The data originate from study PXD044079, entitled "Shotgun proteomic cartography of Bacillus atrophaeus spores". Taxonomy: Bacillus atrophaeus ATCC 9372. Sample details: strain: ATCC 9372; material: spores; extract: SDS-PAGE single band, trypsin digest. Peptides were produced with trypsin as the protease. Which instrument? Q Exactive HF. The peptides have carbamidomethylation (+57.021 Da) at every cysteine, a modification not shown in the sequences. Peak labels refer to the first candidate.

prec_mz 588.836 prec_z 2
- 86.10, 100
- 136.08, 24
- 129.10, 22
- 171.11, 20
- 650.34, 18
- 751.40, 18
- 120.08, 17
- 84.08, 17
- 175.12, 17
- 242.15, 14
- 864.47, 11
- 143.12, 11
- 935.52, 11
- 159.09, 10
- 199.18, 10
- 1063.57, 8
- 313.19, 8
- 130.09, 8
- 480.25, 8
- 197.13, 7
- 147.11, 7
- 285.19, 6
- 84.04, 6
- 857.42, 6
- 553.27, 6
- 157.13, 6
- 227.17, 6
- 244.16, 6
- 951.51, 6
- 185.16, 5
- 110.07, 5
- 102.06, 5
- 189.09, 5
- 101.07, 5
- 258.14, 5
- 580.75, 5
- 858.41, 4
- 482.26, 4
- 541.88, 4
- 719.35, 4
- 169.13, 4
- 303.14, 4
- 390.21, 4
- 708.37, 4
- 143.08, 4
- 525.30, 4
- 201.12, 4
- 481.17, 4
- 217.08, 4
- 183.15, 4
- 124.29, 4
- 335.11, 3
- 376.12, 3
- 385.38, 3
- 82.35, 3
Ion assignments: 86.10 = Imm-L/I; 129.10 = y1-H2O; 171.11 = b2; 650.34 = y6; 751.40 = y7; 120.08 = Imm-F; 84.08 = Imm-K-NH3; 242.15 = b3; 864.47 = y8; 143.12 = a2; 935.52 = y9; 1063.57 = y11; 313.19 = b4; 130.09 = y1-NH3; 480.25 = y4; 147.11 = y1; 285.19 = a4; 84.04 = Imm-E-H2O; 102.06 = Imm-E; 258.14 = y2-H2O; 143.08 = int. AA
Best match: IGAALTGLGFEK
Probability: 0.99
Alternatives: none close
Mods: none
Calculated mass: 1175.6550 Da
Explained intensity: 62%
Protein match: Acyl-coenzyme A synthetase (BATR1942_12515, A0ABM5LZX6)
Organism: Bacillus atrophaeus
Stretches of unproven order: G7-L8, G9-E11